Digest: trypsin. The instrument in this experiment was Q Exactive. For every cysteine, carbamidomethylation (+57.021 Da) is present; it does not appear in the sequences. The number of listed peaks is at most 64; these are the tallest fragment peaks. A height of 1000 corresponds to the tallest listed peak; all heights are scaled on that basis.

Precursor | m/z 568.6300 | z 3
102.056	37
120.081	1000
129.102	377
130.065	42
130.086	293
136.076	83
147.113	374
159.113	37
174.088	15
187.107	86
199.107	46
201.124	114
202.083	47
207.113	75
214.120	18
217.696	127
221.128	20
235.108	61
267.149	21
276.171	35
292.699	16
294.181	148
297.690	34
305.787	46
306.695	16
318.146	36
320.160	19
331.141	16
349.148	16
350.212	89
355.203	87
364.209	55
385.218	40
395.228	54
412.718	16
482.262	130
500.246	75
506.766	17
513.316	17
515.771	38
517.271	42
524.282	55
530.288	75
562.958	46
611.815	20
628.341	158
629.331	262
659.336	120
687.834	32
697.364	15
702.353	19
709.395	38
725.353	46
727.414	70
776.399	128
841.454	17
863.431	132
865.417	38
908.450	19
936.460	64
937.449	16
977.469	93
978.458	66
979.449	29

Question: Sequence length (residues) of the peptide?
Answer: 14 amino acid residues.

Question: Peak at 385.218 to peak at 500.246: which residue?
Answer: The peaks are 115.028 apart, matching aspartate (D) with residue mass 115.027.

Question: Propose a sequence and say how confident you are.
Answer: DLRDKVNSFFSTFK
ID confidence: 0.99

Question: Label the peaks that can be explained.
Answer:
  120.081 imm. F
  129.102 y1-H2O
  130.086 y1-NH3
  147.113 y1
  174.088 internal NS-CO
  201.124 a2
  202.083 internal NS
  207.113 internal SF-CO
  214.120 internal VN
  235.108 internal SF
  276.171 y2-H2O
  294.181 y2
  331.141 internal NSF-H2O
  349.148 internal NSF
  355.203 b6-H2O 2+
  364.209 b6 2+
  385.218 b3
  395.228 y3
  412.718 b7-NH3 2+
  482.262 y4
  500.246 b4
  513.316 internal LRDK
  530.288 y13 3+
  562.958 p-NH3 3+
  611.815 b10 2+
  628.341 b5
  629.331 y5
  709.395 b6-H2O
  727.414 b6
  776.399 y6
  841.454 b7
  863.431 y7
  977.469 y8